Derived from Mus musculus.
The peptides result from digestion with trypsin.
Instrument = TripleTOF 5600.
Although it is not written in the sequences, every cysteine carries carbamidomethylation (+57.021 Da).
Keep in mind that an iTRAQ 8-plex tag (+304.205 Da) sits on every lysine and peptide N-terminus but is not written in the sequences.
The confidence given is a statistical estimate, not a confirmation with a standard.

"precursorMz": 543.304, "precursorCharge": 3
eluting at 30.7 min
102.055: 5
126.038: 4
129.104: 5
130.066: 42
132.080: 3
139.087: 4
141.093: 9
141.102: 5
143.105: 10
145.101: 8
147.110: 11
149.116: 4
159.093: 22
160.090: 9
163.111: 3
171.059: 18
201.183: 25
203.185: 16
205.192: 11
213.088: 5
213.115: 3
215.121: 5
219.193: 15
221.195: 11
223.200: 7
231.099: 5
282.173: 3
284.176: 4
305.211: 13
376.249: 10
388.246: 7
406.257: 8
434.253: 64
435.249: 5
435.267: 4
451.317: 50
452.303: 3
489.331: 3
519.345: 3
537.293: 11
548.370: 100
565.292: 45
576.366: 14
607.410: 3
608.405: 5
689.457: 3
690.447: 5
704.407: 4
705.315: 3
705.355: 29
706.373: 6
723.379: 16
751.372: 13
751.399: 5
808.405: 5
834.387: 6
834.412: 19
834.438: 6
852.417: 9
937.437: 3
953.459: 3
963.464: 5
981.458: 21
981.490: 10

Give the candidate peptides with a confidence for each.
EMWTEVPK, 0.99

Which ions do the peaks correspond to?
| m/z | ion |
|---|---|
| 102.055 | immonium E |
| 159.093 | immonium W |
| 305.211 | cleaved tag |
| 406.257 | a1 |
| 434.253 | b1 |
| 451.317 | y1 |
| 537.293 | p-H2O+++ |
| 548.370 | y2 |
| 565.292 | b2 |
| 723.379 | a3 |
| 751.372 | b3 |
| 834.412 | b4-H2O |
| 852.417 | b4 |
| 953.459 | a5 |
| 963.464 | b5-H2O |
| 981.458 | b5 |

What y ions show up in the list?
y1 and y2.

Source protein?
Small nuclear ribonucleoprotein Sm D2 (Snrpd2, P62317), residues 72 to 79.